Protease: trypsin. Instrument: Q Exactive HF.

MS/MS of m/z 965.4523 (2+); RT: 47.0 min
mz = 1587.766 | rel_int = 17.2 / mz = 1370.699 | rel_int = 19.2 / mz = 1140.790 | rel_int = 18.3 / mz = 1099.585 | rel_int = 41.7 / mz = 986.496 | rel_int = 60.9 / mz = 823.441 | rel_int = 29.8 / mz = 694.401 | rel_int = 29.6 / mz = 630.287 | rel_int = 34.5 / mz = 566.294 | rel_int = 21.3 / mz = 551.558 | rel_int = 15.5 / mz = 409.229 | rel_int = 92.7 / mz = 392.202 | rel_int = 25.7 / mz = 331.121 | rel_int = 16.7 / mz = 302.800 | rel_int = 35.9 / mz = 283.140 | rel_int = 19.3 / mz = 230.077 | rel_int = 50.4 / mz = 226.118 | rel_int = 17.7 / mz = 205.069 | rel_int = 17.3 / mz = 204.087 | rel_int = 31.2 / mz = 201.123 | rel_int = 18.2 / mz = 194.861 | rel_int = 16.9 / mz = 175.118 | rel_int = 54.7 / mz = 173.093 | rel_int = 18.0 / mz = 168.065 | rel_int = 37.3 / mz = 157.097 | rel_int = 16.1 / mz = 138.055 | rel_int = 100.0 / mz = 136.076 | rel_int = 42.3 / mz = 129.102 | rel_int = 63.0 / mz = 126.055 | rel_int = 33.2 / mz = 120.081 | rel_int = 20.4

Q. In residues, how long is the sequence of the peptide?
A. Number of residues: 17.

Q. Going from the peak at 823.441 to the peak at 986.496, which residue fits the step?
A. The spacing of 163.055 matches tyrosine (Y), whose residue mass is 163.063.

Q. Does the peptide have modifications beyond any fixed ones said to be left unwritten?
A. The answer is no.

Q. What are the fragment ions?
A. 175.118 is y1 +R | 409.229 is y3 +PH | 694.401 is y6 +ATL | 823.441 is y7 +E | 986.496 is y8 +Y | 1099.585 is y9 +L | 1370.699 is y12 +GDV | 230.077 is b2 +ND | 392.202 is y3-NH3 | 173.093 is AT internal | 331.121 is NDT internal | 136.076 is imm(Y)

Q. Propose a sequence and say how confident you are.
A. NDNDTGDVLYEATLPHR
Confidence: almost certain, 99%
Close rivals: none